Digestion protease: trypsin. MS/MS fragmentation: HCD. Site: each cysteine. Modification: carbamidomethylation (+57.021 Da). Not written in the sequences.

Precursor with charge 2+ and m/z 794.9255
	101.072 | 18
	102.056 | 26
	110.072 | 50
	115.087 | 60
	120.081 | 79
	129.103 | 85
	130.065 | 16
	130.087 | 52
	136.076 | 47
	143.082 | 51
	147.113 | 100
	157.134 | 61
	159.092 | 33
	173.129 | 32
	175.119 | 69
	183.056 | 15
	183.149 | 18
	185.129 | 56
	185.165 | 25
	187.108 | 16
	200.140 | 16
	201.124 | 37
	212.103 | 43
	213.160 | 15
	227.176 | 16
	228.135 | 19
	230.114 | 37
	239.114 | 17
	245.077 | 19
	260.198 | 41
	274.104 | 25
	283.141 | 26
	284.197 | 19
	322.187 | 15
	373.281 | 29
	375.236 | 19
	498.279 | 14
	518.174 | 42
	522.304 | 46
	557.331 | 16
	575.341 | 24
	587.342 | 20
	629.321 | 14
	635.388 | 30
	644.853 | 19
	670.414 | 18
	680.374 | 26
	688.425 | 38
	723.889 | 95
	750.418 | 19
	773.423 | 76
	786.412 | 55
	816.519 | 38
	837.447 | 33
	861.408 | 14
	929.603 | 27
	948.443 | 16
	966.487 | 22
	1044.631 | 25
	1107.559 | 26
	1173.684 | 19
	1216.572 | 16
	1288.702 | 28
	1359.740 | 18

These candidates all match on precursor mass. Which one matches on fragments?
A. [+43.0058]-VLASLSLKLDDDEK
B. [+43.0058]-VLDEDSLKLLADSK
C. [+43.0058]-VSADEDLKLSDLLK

Answer C: [+43.0058]-VSADEDLKLSDLLK. The matched b and y ions number 3 for A, 3 for B and 18 for C.

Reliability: confident
Peaks accounted for: 147.113: y1, 260.198: y2, 373.281: y3, 575.341: y5, 688.425: y6, 816.519: y7, 929.603: y8, 1044.631: y9, 1173.684: y10, 587.342: y10++, 1288.702: y11, 644.853: y11++, 1359.740: y12, 680.374: y12++, 723.889: y13++, 143.082: b1, 230.114: b2, 1216.572: b11, 129.103: y1-H2O, 130.087: y1-NH3, 557.331: y5-H2O, 670.414: y6-H2O, 212.103: b2-H2O, 283.141: b3-H2O, 115.087: a1, 786.412: p-NH3++, 173.129: int LS-CO, 201.124: int LS, 227.176: int LL, 245.077: int DE, 274.104: int SAD, 102.056: immonium E